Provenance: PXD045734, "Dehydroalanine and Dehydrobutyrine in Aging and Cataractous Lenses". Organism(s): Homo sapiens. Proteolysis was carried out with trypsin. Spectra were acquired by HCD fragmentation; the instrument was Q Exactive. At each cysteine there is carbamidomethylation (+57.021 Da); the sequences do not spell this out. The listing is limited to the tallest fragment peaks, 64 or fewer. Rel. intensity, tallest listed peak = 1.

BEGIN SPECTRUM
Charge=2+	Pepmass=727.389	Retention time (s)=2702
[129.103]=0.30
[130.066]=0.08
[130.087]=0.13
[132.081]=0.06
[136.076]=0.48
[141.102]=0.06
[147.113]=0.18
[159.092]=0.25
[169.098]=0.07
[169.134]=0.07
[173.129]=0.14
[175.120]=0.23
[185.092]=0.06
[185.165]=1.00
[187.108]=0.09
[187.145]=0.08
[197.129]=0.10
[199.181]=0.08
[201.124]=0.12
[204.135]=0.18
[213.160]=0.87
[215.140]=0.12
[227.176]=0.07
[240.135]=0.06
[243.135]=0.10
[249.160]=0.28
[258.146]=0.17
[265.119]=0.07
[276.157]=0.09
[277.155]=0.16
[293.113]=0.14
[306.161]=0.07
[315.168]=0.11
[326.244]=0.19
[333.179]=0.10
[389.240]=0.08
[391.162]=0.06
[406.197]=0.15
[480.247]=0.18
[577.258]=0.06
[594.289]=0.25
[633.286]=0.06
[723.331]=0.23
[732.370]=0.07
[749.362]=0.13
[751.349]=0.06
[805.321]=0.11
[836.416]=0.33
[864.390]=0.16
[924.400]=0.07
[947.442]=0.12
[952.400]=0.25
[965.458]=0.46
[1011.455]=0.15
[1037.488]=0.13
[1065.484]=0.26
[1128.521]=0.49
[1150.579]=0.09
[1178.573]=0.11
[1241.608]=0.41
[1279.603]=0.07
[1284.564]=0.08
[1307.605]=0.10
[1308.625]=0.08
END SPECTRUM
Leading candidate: VILYELENFQ(deam)GK [very likely]
Modified residues: deamidation on Q10
Calculated mass: 1452.7500 Da
Matched intensity: 66%
Bond coverage: 10 of 11
Neutral mass: 1452.763 Da
Order not fixed by the main ion series: V1-I2
Annotated peaks:
147.113	y1
204.135	y2
333.179	y3
480.247	y4
594.289	y5
723.331	y6
836.416	y7
965.458	y8
1128.521	y9
1241.608	y10
213.160	b2
326.244	b3
129.103	y1-H2O
130.087	y1-NH3
187.108	y2-NH3
315.168	y3-H2O
577.258	y5-NH3
947.442	y8-H2O
185.165	a2
199.181	internal-IL-CO
215.140	internal-EL-CO
227.176	internal-IL
243.135	internal-EL
249.160	internal-LY-CO
265.119	internal-YE-CO
277.155	internal-LY
293.113	internal-YE
391.162	internal-ENF
406.197	internal-LYE
136.076	imm Y